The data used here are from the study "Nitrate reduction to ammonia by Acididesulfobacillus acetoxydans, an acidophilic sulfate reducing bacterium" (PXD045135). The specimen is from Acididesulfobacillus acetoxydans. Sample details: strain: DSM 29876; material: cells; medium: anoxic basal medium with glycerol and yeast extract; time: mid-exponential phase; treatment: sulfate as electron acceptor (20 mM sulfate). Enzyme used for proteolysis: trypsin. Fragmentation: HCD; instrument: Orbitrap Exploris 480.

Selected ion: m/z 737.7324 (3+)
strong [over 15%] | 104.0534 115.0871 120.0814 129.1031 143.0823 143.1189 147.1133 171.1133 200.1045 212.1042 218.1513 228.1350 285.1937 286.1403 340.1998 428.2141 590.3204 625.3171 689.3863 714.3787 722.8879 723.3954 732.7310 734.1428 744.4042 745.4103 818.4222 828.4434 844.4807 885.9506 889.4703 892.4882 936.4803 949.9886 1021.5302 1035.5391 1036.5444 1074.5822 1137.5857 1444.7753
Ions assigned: {"y1": 147.1133, "y2": 218.1513, "y5": 590.3204, "y6": 689.3863, "y7": 818.4222, "y8": 889.4703, "y9": 1036.5444, "y10": 1137.5857, "y13": 1444.7753, "y13++": 722.8879, "y16++": 892.4882, "y17++": 949.9886, "b2": 143.0823, "b3": 200.1045, "b5": 428.2141, "b11": 1074.5822, "y1-H2O": 129.1031, "y13-NH3++": 714.3787, "a2": 115.0871, "internal GL-CO": 143.1189, "internal GL": 171.1133, "internal PN": 212.1042, "internal GLD": 286.1403, "internal PNK": 340.1998, "imm F": 120.0814, "y13++ isotope": 723.3954}
ID: AAGLDPNKPPLTFAEVEKDAK
Reliability: 0.99
Other contenders: none found
PTMs: none
Monoisotopic mass: 2210.1583 Da
Error: +7.7 ppm
Bond coverage: 13 of 20
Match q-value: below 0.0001
Organism: Acididesulfobacillus acetoxydans
Observed mass: 2210.175 Da
Order not shown by the fragments: P6-K8, P9-L11, E17-D19